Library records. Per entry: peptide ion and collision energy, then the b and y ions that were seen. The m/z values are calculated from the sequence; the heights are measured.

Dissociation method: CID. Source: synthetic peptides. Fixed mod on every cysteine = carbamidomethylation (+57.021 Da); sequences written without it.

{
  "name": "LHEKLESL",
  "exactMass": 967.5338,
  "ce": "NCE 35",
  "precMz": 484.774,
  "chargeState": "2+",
  "peaks": [[428.232, 10000, "y(7)^2"], [718.398, 7002, "y(6)"], [251.150, 4600, "b(2)"], [419.227, 1801, "b(7)^2"], [750.414, 1600, "b(6)"], [219.134, 900, "y(2)"], [380.193, 900, "b(3)"], [589.356, 900, "y(5)"], [461.261, 800, "y(4)"], [621.372, 400, "b(5)"], [837.446, 400, "b(7)"], [375.711, 300, "b(6)^2"], [855.457, 300, "y(7)"], [508.288, 200, "b(4)"]]
}

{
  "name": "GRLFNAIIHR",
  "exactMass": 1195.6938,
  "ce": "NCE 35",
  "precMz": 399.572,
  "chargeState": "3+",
  "peaks": [[425.262, 10000, "y(3)"], [659.362, 4099, "b(6)"], [312.178, 2400, "y(2)"], [386.727, 1600, "b(7)^2"], [538.346, 1600, "y(4)"], [175.119, 1500, "y(1)"], [330.185, 1500, "b(6)^2"], [213.135, 1400, "y(3)^2"], [269.677, 1000, "y(4)^2"], [772.446, 800, "b(7)"], [511.798, 500, "b(9)^2"], [588.325, 500, "b(5)"], [156.593, 400, "y(2)^2"], [294.666, 400, "b(5)^2"], [435.751, 400, "y(7)^2"], [214.130, 300, "b(2)"], [305.195, 300, "y(5)^2"], [327.214, 300, "b(3)"], [362.217, 300, "y(6)^2"], [474.282, 300, "b(4)"], [492.293, 300, "y(8)^2"], [609.383, 300, "y(5)"], [443.269, 200, "b(8)^2"], [570.343, 100, "y(9)^2"]]
}

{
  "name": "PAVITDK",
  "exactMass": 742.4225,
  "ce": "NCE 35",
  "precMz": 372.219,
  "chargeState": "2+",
  "peaks": [[575.340, 10000, "y(5)"], [646.377, 4600, "y(6)"], [169.097, 4399, "b(2)"], [363.187, 3799, "y(3)"], [476.271, 3601, "y(4)"], [288.174, 2800, "y(5)^2"], [268.166, 2100, "b(3)"], [597.324, 1500, "b(6)"], [147.113, 1000, "y(1)"], [262.140, 500, "y(2)"], [381.250, 400, "b(4)"], [482.297, 200, "b(5)"]]
}

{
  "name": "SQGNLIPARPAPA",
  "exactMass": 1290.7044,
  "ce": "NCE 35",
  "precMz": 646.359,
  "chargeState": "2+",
  "peaks": [[679.389, 10000, "y(7)"], [613.330, 3799, "b(6)"], [792.473, 1600, "y(8)"], [553.309, 1300, "b(11)^2"], [500.246, 600, "b(5)"], [937.521, 600, "b(9)"], [1105.611, 600, "b(11)"], [601.836, 400, "b(12)^2"], [1076.621, 400, "y(11)"], [905.557, 300, "y(9)"], [355.198, 200, "y(4)"], [387.162, 200, "b(4)"], [511.299, 200, "y(5)"], [538.814, 200, "y(11)^2"], [582.336, 200, "y(6)"], [602.844, 200, "y(12)^2"], [187.108, 100, "y(2)"], [781.420, 100, "b(8)"]]
}

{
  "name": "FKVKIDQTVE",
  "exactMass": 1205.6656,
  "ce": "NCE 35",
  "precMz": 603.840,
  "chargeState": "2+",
  "peaks": [[530.313, 10000, "b(9)^2"], [931.509, 2800, "y(8)"], [731.445, 1600, "b(6)"], [960.551, 1500, "b(8)"], [859.504, 1400, "b(7)"], [276.171, 1300, "b(2)"], [375.239, 1000, "b(3)"], [616.418, 1000, "b(5)"], [503.334, 900, "b(4)"], [832.441, 900, "y(7)"], [480.779, 800, "b(8)^2"], [1059.604, 800, "y(9)"], [476.235, 700, "y(4)"], [247.129, 600, "y(2)"], [430.255, 300, "b(7)^2"], [704.346, 300, "y(6)"], [348.177, 200, "y(3)"], [591.262, 200, "y(5)"], [308.713, 100, "b(5)^2"], [416.724, 100, "y(7)^2"]]
}

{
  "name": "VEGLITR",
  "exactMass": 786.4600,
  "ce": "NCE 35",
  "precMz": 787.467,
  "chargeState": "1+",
  "peaks": [[559.356, 10000, "y(5)"], [399.224, 600, "b(4)"], [286.140, 500, "b(3)"], [512.308, 300, "b(5)"], [613.356, 200, "b(6)"], [229.118, 100, "b(2)"], [276.167, 100, "y(2)"]]
}

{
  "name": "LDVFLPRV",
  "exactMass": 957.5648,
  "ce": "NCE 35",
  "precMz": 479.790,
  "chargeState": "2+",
  "peaks": [[631.393, 10000, "y(5)"], [371.240, 7798, "y(3)"], [730.461, 5200, "y(6)"], [365.734, 4900, "y(6)^2"], [588.339, 4099, "b(5)"], [328.187, 3899, "b(3)"], [229.118, 2700, "b(2)"], [484.324, 2200, "y(4)"], [421.250, 1500, "b(7)^2"], [845.488, 500, "y(7)"], [841.493, 300, "b(7)"], [274.187, 200, "y(2)"], [423.248, 200, "y(7)^2"]]
}

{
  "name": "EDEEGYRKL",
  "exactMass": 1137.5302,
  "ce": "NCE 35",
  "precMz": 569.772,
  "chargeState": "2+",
  "peaks": [[447.738, 10000, "y(7)^2"], [636.383, 6099, "y(5)"], [505.251, 5698, "y(8)^2"], [504.225, 4700, "b(8)^2"], [765.425, 2600, "y(6)"], [416.298, 1899, "y(3)"], [374.119, 1400, "b(3)"], [383.216, 1100, "y(6)^2"], [260.197, 1000, "y(2)"], [579.361, 1000, "y(4)"], [894.468, 900, "y(7)"], [879.348, 700, "b(7)"], [245.077, 500, "b(2)"], [318.695, 500, "y(5)^2"], [440.178, 500, "b(7)^2"], [503.162, 500, "b(4)"], [1007.443, 400, "b(8)"], [723.247, 100, "b(6)"], [1009.495, 100, "y(8)"]]
}

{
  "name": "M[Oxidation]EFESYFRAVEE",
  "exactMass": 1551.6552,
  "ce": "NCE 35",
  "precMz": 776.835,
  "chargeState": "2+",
  "peaks": [[703.308, 10000, "b(11)^2"], [1276.584, 7300, "y(10)"], [750.378, 6899, "y(6)"], [638.787, 3301, "b(10)^2"], [589.253, 2800, "b(9)^2"], [603.310, 2000, "y(5)"], [1129.516, 1400, "y(9)"], [277.103, 1300, "y(2)"], [640.228, 1200, "b(5)"], [1000.473, 1100, "y(8)"], [1177.498, 1100, "b(9)"], [424.154, 900, "b(3)"], [913.441, 900, "y(7)"], [553.196, 800, "b(4)"], [950.360, 800, "b(7)"], [1106.461, 800, "b(8)"], [447.209, 500, "y(4)"], [803.292, 500, "b(6)"], [376.171, 300, "y(3)"], [565.262, 300, "y(9)^2"], [500.740, 200, "y(8)^2"], [1405.627, 200, "y(11)"]]
}

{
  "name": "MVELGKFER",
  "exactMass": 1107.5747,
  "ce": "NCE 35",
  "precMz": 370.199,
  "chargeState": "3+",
  "peaks": [[489.274, 10000, "y(8)^2"], [439.740, 7900, "y(7)^2"], [231.116, 900, "b(2)"], [375.219, 600, "y(6)^2"], [318.677, 300, "y(5)^2"], [451.230, 300, "y(3)"], [226.119, 100, "y(3)^2"], [360.159, 100, "b(3)"], [636.346, 100, "y(5)"]]
}

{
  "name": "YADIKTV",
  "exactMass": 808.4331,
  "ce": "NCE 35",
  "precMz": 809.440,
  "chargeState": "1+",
  "peaks": [[692.361, 10000, "b(6)"], [350.135, 6602, "b(3)"], [463.219, 5898, "b(4)"], [591.314, 3101, "b(5)"], [347.229, 2100, "y(3)"], [460.313, 1801, "y(4)"], [575.340, 800, "y(5)"], [235.108, 300, "b(2)"]]
}

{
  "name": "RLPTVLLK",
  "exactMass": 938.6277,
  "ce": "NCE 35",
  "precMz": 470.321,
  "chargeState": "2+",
  "peaks": [[680.445, 10000, "b(6)"], [793.529, 8101, "b(7)"], [567.361, 4299, "b(5)"], [260.197, 2400, "y(2)"], [147.113, 1700, "y(1)"], [373.281, 1300, "y(3)"], [340.726, 900, "b(6)^2"], [670.450, 600, "y(6)"], [270.192, 400, "b(2)"], [397.268, 400, "b(7)^2"], [783.534, 300, "y(7)"], [335.729, 200, "y(6)^2"], [367.245, 200, "b(3)"], [392.271, 200, "y(7)^2"], [573.397, 200, "y(5)"]]
}